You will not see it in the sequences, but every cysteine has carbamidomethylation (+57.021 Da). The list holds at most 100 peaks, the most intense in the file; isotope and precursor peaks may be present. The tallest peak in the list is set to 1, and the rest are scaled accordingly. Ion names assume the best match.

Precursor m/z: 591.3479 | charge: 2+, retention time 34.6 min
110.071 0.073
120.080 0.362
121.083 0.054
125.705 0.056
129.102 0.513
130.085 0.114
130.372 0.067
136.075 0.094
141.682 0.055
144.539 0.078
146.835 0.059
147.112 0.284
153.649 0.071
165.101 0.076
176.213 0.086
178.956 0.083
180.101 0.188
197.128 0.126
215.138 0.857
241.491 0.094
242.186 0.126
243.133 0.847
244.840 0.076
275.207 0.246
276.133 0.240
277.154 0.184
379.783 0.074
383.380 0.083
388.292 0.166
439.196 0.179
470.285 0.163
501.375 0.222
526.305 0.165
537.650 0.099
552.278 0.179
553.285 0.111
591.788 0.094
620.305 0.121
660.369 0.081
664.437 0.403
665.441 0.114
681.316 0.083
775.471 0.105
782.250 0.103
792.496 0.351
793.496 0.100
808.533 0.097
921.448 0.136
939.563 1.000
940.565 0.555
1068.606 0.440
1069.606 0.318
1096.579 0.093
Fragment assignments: 147.112 y1+, 275.207 y2+, 388.292 y3+, 501.375 y4+, 664.437 y5+, 792.496 y6+, 939.563 y7+, 470.285 y7++, 1068.606 y8+, 243.133 b2+, 681.316 b5+, 129.102 y1-H2O+, 130.085 y1-NH3+, 775.471 y6-NH3+, 215.138 a2+, 242.186 internal-IK, 276.133 internal-FQ, 277.154 internal-YL, 439.196 internal-FQY, 552.278 internal-FQYL, 120.080 imm. F, 136.075 imm. Y, 121.083 imm. F isotope, 553.285 internal-FQYL isotope, 665.441 y5+ isotope, 793.496 y6+ isotope, 940.565 y7+ isotope, 1069.606 y8+ isotope
Interpretation: IEFQYLIKK
Certainty: almost certain
Other possibilities: n/a
PTMs: none; Formula: C58H92N12O14; Monoisotopic mass: 1180.6856 Da; Backbone bonds with an ion: 8 of 8; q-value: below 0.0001; Source protein: histidine kinase (Fjoh_0560, A5FMH3); Organism: Flavobacterium johnsoniae; Neutral mass: 1180.681 Da

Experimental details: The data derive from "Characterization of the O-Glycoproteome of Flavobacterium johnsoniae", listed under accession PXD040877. Species: Flavobacterium johnsoniae UW101. Peptides were generated by digestion with trypsin. Instrument for these spectra: Orbitrap Fusion Lumos.